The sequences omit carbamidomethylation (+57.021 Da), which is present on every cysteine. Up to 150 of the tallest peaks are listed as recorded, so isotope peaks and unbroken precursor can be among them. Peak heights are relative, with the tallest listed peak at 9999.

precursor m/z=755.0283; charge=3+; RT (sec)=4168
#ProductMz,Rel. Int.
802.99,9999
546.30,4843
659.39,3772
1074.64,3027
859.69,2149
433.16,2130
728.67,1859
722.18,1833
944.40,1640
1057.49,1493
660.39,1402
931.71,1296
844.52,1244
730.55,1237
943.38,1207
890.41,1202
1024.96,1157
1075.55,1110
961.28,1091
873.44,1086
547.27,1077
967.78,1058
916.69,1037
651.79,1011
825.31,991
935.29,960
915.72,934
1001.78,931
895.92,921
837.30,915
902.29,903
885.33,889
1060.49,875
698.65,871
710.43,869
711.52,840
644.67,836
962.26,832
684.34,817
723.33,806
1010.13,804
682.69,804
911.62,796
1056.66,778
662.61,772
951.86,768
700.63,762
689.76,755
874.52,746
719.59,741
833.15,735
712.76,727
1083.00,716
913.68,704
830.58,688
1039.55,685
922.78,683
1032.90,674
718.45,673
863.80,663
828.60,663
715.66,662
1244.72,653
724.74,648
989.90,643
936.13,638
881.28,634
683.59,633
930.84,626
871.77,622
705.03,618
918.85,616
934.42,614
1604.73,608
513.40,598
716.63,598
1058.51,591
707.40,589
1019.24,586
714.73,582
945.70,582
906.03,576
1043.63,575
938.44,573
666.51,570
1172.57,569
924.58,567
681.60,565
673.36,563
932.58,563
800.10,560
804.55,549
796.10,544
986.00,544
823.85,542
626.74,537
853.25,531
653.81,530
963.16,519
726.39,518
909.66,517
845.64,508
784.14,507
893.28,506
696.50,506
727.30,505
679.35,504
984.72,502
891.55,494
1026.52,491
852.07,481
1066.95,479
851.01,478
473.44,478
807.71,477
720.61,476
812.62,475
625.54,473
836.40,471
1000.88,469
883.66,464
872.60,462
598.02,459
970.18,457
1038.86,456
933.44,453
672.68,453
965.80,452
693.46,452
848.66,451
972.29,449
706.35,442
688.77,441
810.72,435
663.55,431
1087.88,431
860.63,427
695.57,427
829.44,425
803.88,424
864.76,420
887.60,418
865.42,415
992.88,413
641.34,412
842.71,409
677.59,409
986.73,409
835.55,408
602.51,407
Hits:
1. FNVGT[+27.9949]DDIAIEESNAIINDGK (0.55)
2. [+27.9949]-FNVGTDDIAIEESNAIINDGK (0.30)
3. something unlisted (0.15)
The site of the modification is ambiguous.
Observed mass: 2262.063 Da
Peak labels (best match): 802.99 [b15^2], 546.30 [y5], 659.39 [y6], 1074.64 [b10], 859.69 [b16^2], 433.16 [y4], 944.40 [b9-17], 660.39 [y6 isotope], 931.71 [y9], 844.52 [y8], 730.55 [y7], 890.41 [b8], 1075.55 [b10 isotope], 961.28 [b9], 873.44 [b8-17], 651.79 [y12^2], 1001.78 [y19^2], 1060.49 [y10], 710.43 [b13^2], 962.26 [b9 isotope], 874.52 [b8-17 isotope], 1604.73 [b15], 932.58 [y9 isotope], 845.64 [y8 isotope], 891.55 [b8 isotope]

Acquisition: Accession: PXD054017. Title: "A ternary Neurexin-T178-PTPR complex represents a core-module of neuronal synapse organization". Species in the dataset: Mus musculus and Rattus norvegicus. Recorded for this sample: material: brain membrane fraction; treatment: affinity purification with anti-NXPH3; method: Orbitrap Elite, CID top10. Proteins were proteolysed with trypsin. Dissociation method: CID. Expect fragment mass errors of up to 0.5 m/z.